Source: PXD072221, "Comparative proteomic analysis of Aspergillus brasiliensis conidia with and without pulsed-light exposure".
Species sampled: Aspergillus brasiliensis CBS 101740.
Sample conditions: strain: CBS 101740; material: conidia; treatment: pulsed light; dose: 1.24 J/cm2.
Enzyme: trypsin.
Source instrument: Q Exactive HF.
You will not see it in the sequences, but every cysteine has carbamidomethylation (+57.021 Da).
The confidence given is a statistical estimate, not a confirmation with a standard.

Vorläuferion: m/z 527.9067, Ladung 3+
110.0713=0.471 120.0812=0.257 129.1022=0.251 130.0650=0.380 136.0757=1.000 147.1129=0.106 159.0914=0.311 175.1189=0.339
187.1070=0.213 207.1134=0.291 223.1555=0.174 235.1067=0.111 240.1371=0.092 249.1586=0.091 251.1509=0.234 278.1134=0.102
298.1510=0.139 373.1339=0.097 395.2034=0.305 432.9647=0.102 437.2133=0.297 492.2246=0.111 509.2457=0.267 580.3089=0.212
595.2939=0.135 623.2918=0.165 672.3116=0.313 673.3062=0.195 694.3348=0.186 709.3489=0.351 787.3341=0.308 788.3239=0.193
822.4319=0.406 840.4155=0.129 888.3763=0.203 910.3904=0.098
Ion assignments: [(136.08, "imm(Y)"), (110.07, "imm(H)"), (175.12, "y1"), (672.31, "y5"), (159.09, "imm(W)"), (787.33, "y6"), (395.20, "y3"), (437.21, "b4"), (509.25, "y4"), (251.15, "b2"), (888.38, "y7"), (694.33, "b6"), (223.16, "a2"), (623.29, "b5"), (595.29, "a5"), (492.22, "y4-NH3"), (278.11, "internal-YN")]
Interpretation: HLDAWATDYNGYR
How sure: almost certain
Monoisotopic mass: 1580.7008 Da | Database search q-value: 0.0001 | Protein: Jacalin-type lectin domain-containing protein (ASPBRDRAFT_59581, A0A1L9U538) | Protein's organism: Aspergillus brasiliensis | Precursor neutral mass: 1580.698 Da | Order not fixed by the main ion series: H1-L2, D3-A4, G11-Y12